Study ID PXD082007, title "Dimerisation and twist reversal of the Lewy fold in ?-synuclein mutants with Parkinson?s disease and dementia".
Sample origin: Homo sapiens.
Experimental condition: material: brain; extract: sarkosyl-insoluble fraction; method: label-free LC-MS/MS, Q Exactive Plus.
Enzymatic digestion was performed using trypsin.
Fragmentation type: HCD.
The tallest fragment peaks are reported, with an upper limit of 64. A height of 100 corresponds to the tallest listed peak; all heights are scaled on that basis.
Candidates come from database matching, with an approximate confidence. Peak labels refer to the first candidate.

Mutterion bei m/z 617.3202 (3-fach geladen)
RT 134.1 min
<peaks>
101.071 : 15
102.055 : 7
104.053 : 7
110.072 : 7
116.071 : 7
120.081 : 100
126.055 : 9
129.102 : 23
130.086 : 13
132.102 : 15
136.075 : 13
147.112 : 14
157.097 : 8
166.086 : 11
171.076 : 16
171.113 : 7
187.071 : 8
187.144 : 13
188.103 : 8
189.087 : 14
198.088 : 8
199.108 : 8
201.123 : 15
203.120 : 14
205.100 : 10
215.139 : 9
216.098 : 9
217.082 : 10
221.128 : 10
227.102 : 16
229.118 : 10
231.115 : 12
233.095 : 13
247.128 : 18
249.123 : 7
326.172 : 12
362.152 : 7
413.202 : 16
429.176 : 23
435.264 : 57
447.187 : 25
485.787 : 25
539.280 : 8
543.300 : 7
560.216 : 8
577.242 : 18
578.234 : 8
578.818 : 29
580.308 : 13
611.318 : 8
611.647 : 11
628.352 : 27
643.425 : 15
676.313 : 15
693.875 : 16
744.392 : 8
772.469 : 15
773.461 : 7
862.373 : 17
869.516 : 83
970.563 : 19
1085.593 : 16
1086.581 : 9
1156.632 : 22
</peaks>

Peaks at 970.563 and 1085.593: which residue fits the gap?
A difference of 115.030 is observed; it matches aspartate (D), residue mass 115.027.

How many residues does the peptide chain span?
16 residues in total.

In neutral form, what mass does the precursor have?
The m/z less the proton mass (1.00728), all multiplied by 3, is 1848.939 Da.

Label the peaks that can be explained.
120.081: imm. F; 869.516: y7; 435.264: y7++; 578.818: y10++; 628.352: y11++; 447.187: b4-NH3; 485.787: y8++; 129.102: y1-H2O; 1156.632: y10; 970.563: y8; 577.242: b5-H2O; 862.373: b8-H2O; 227.102: internal-PE; 1085.593: y9; 693.875: y12++; 643.425: y5; 101.071: a1; 772.469: y6; 676.313: b6-H2O; 203.120: internal-MV-CO; 147.112: y1; 189.087: internal-DT-CO; 130.086: y1-NH3; 233.095: internal-TM; 231.115: internal-MV; 611.647: precursor-NH3+++; 221.128: internal-FT-CO; 205.100: internal-TM-CO; 217.082: internal-DT; 216.098: b2; 199.108: internal-TP; 578.234: b5-NH3; 198.088: b2-H2O; 744.392: y13++; 187.071: internal-AD; 611.318: precursor-H2O+++; 188.103: a2; 171.113: internal-VA; 104.053: imm. M; 102.055: imm. E; 249.123: internal-FT; 543.300: y9++

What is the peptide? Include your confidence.
QSFTMVADTPENLRLK
ID confidence: 99%

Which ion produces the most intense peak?
The peak at m/z 120.081 is imm. F: the immonium ion of phenylalanine.

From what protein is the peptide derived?
LIM and SH3 domain protein 1 (LASP1, Q14847), residues 60 to 75.